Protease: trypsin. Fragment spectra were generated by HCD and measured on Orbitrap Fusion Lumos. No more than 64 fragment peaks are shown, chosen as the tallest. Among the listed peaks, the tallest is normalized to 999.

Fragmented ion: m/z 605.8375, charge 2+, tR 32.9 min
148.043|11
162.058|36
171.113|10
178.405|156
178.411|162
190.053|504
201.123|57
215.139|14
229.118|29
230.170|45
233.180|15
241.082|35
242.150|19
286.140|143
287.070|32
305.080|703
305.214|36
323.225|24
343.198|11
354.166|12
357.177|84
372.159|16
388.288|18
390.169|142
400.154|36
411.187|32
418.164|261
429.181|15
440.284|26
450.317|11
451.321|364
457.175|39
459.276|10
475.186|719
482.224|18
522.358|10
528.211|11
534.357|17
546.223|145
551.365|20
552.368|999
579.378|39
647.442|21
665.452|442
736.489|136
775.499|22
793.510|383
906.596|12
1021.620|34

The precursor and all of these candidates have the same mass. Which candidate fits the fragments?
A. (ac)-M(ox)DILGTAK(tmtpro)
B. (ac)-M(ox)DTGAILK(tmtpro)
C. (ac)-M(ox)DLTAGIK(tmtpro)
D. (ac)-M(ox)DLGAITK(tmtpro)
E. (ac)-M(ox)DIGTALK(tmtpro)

Choice D, (ac)-M(ox)DLGAITK(tmtpro).

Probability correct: 99%
Matched peaks: 162.058: a1, 171.113: int(LG), 190.053: b1, 201.123: int(DL-CO), 215.139: int(IT), 229.118: int(DL), 241.082: b2-CH4SO, 242.150: int(LGA), 286.140: int(DLG), 287.070: b2-H2O, 305.080: b2, 305.214: whole tag, 343.198: int(GAIT), 354.166: b3-CH4SO, 357.177: int(DLGA), 390.169: a3, 400.154: b3-H2O, 411.187: b4-CH4SO, 418.164: b3, 451.321: y1, 457.175: b4-H2O, 475.186: b4, 482.224: b5-CH4SO, 528.211: b5-H2O, 534.357: y2-H2O, 546.223: b5, 552.368: y2, 647.442: y3-H2O, 665.452: y3, 736.489: y4, 775.499: y5-H2O, 793.510: y5, 906.596: y6, 1021.620: y7